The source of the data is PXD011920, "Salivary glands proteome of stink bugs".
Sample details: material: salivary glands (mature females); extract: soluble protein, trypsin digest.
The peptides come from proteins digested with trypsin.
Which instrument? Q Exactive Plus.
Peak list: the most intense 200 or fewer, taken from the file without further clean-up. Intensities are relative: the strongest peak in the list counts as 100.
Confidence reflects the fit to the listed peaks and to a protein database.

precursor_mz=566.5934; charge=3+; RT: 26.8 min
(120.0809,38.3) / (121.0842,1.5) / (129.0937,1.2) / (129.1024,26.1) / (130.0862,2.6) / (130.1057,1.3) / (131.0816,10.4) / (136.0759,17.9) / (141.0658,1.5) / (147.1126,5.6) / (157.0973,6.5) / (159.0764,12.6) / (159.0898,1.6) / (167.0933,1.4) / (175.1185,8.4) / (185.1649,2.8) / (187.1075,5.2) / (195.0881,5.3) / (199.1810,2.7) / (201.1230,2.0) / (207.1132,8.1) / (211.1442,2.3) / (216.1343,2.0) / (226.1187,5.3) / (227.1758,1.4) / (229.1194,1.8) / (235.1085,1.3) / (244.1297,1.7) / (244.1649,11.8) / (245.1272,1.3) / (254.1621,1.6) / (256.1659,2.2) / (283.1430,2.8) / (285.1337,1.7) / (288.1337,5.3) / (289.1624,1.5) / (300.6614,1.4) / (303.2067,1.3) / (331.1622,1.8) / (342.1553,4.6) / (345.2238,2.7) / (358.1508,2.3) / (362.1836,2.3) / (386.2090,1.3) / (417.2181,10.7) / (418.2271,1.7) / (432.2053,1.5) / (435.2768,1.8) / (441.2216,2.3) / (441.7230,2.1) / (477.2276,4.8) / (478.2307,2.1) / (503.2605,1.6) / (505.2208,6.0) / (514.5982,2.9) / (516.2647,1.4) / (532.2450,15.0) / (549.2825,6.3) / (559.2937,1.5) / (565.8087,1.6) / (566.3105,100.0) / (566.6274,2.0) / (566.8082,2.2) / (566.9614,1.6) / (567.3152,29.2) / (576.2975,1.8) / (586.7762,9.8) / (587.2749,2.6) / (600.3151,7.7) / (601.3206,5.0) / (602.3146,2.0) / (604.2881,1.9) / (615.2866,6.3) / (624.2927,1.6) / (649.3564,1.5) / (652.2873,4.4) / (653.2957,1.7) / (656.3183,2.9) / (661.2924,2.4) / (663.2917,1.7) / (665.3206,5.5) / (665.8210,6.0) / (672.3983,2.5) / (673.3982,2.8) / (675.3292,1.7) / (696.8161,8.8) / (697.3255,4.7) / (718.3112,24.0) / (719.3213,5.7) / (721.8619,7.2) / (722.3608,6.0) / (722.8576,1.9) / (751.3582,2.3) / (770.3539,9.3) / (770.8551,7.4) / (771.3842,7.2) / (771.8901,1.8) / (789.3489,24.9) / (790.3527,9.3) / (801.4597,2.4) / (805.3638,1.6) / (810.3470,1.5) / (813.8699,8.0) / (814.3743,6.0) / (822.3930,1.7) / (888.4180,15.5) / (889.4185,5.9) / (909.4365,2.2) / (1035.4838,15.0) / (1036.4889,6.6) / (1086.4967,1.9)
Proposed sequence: ASFYGHFVAGEDQNR - 0.99
Calculated monoisotopic mass: 1696.7594 Da; Precursor error: -0.6 ppm; Explained intensity: 48%; Backbone bonds with an ion: 14 of 14; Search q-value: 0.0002; Precursor neutral mass: 1696.758 Da
Identified fragments:
175.12 → y1
289.16 → y2
417.22 → y3
532.25 → y4
661.29 → y5
718.31 → y6
789.35 → y7
888.42 → y8
1035.48 → y9
586.78 → y10++
615.29 → y11++
696.82 → y12++
770.35 → y13++
813.87 → y14++
159.08 → b2
663.29 → b6
810.35 → b7
909.44 → b8
805.36 → y14-NH3++
141.07 → b2-H2O
288.13 → b3-H2O
131.08 → a2
167.09 → int(GH-CO)
195.09 → int(GH)
207.11 → int(SF-CO)
235.11 → int(SF)
285.13 → int(HF)
342.16 → int(GHF)
358.15 → int(YGH)
441.22 → int(GHFV)
505.22 → int(FYGH)
120.08 → Imm-F
136.08 → Imm-Y
121.08 → Imm-F iso1
587.27 → y10++ iso1
770.86 → y13++ iso1
790.35 → y7 iso1
814.37 → y14++ iso1
889.42 → y8 iso1
1036.49 → y9 iso1